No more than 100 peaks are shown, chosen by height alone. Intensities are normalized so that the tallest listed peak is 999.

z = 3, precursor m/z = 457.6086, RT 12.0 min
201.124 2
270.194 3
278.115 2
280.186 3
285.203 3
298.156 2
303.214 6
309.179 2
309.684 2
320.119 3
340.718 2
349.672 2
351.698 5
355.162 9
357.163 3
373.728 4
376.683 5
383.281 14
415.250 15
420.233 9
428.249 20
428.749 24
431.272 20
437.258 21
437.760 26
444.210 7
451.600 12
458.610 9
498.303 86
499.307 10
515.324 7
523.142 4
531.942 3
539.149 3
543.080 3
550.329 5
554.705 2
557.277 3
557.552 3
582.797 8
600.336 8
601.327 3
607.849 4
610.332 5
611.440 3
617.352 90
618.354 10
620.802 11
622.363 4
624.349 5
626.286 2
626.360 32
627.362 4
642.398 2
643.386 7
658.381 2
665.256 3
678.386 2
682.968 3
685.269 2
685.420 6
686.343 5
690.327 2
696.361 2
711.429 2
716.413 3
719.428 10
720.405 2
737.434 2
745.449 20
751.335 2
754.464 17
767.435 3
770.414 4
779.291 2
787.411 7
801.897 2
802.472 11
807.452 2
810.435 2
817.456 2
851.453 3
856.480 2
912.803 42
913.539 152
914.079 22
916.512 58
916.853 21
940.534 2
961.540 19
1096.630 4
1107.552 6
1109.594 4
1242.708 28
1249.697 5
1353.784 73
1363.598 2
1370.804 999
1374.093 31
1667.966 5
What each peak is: 270.19 b2, 285.20 y2-H2O, 303.21 y2, 309.18 y4++, 383.28 b3, 428.75 y6-NH3++, 431.27 y3, 437.26 y6++, 451.60 parent-H2O+++, 498.30 b4, 499.31 b4 M+1, 600.34 y4-NH3, 607.85 y9++, 617.35 y4, 618.35 y4 M+1, 626.36 b5, 627.36 b5 M+1, 737.43 b6-NH3, 745.45 y5, 754.46 b6, 856.48 y6-NH3, 940.53 b7, 1370.80 parent
Interpretation: RLIDQKWQRK
Estimated confidence: secure, 99%
Lower-ranked matches: none found
PTMs: none
Formula: C61H103N21O15
Theoretical neutral mass: 1369.7943 Da
Bonds covered: 8 of 9
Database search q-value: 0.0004
Precursor neutral mass: 1369.804 Da
Order not shown by the fragments: R9-K10

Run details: Sample from Homo sapiens. Sample conditions: material: pancreatic islets; clinical group: non-diabetic donor; treatment: none (untreated); extract: HLA class I-bound peptides (W6/32 immunoprecipitation). The experiment did not involve protease digestion of the sample. Measurements were performed with timsTOF SCP as the instrument.